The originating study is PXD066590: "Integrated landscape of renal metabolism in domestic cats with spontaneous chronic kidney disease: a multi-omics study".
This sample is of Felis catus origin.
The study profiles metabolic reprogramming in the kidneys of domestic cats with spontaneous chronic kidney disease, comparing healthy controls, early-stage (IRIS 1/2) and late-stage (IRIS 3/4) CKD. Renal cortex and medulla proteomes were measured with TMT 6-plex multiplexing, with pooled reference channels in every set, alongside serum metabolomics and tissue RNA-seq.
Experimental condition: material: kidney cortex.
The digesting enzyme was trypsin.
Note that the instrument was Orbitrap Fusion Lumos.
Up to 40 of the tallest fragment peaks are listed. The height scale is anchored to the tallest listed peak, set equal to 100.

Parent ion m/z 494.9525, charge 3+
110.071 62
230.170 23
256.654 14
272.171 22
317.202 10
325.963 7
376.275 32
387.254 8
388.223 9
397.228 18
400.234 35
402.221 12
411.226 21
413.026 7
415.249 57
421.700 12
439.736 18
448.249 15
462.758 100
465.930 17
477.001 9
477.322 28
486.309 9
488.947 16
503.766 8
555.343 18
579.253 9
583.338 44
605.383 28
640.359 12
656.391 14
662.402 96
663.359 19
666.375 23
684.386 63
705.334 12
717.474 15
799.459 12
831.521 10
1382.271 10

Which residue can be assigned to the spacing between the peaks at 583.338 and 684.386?
A difference of 101.048 is observed; it matches threonine (T), residue mass 101.048.

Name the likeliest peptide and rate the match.
1. (+229.16)-GQPATHGQTK(+229.16) (almost certain)

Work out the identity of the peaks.
376.275 y1, 477.322 y2, 605.383 y3, 662.402 y4, 799.459 y5, 400.234 y5^2+, 415.249 b2, 583.338 b4, 684.386 b5, 411.226 b6^2+, 439.736 b7^2+, 503.766 b8^2+, 666.375 b5-H2O, 402.221 b6-H2O^2+, 387.254 a2, 555.343 a4, 656.391 a5, 488.947 p-H2O^3+, 110.071 immonium H, 230.170 intact tag

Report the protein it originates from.
Large ribosomal subunit protein uL3m (MRPL3, A0ABI7ZCW4), residues 226 to 235.